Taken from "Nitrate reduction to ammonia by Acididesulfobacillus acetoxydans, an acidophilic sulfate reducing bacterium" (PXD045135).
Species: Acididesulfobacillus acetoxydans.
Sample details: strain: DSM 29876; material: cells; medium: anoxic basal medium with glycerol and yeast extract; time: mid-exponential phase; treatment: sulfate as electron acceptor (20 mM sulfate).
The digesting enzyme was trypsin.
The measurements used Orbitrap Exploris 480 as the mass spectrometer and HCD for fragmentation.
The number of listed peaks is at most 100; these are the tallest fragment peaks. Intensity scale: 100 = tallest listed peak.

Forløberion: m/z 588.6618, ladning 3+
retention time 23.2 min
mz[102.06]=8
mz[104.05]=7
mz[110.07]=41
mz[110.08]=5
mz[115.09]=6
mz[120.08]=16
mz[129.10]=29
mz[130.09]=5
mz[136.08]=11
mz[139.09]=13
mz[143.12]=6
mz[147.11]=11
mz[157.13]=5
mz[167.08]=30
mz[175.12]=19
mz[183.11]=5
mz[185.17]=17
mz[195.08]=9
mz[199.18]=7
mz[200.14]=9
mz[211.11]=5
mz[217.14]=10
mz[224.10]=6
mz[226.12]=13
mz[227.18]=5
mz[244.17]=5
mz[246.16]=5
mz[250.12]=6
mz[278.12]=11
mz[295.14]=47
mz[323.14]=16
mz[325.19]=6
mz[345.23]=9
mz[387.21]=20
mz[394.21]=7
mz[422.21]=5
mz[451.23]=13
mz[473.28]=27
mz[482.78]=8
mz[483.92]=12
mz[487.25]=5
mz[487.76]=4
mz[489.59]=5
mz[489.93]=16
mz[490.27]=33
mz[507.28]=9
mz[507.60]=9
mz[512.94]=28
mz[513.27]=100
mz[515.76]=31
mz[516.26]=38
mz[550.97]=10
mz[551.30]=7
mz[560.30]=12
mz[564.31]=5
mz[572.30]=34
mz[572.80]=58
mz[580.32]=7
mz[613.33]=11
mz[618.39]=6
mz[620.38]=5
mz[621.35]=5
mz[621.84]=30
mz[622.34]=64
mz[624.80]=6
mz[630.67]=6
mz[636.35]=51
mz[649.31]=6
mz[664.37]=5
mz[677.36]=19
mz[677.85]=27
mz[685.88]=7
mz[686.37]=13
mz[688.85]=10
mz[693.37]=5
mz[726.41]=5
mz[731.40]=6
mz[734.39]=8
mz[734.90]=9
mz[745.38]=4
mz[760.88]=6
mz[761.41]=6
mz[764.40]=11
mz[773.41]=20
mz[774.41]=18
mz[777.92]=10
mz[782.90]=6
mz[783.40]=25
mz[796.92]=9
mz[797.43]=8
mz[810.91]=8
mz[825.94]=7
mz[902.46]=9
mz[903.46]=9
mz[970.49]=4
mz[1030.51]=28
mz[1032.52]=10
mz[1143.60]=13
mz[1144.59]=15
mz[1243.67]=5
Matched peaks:
175.12 → y1 +R
246.16 → y2 +A
345.23 → y3 +V
473.28 → y4 +Q
636.35 → y5 +Y
773.41 → y6 +H
387.21 → y6++
902.46 → y7 +E
487.25 → y8++ +A
1030.51 → y9 +G
515.76 → y9++
1143.60 → y10 +L
572.30 → y10++
621.84 → y11++ +V
677.36 → y12++ +Q(-17.03)
825.94 → y15++ +LSP
227.18 → b2 +IL
613.33 → y11-NH3++
760.88 → y14-NH3++
199.18 → a2
102.06 → imm(E)
110.07 → imm(H)
136.08 → imm(Y)
516.26 → y9++ isotope
677.85 → y12++ isotope
903.46 → y7 isotope
Best candidate: ILSPQ(-17.03)VLGAEHYQVAR
Certainty: 0.35
Observed mass: 1762.964 Da